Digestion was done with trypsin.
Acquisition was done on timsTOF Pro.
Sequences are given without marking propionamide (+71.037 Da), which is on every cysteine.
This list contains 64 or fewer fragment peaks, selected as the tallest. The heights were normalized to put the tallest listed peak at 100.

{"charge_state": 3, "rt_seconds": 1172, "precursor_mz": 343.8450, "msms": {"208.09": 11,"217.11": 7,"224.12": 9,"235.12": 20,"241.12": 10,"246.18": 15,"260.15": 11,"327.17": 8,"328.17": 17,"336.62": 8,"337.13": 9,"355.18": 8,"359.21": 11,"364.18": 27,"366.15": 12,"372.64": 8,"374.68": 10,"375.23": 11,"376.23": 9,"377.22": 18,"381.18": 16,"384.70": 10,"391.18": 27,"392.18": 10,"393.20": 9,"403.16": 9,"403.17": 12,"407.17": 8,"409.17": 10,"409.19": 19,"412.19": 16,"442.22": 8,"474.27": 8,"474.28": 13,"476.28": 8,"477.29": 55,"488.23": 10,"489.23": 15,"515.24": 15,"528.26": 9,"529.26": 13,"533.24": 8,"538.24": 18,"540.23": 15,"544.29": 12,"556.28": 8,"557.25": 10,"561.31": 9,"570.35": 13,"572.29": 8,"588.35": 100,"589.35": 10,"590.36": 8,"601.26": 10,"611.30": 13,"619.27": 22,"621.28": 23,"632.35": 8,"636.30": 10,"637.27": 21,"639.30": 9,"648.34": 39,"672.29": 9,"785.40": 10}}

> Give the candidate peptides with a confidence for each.
FPHSSPMVK
Reliability: very strong, 99%

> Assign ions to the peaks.
246.18 y2; 359.21 y3-H2O; 364.18 b3-H2O; 377.22 y3; 393.20 y7++; 442.22 b8++; 474.27 y4; 538.24 b5-H2O; 561.31 y5; 648.34 y6; 785.40 y7

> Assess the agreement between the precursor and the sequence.
The expected m/z is 343.8444, making the error +1.8 ppm.

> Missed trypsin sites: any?
No.

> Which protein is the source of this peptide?
Diacylglycerol kinase beta (DGKB, Q9Y6T7), residues 91 to 99.

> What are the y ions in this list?
y2, y3, y4, y5, y6 and y7.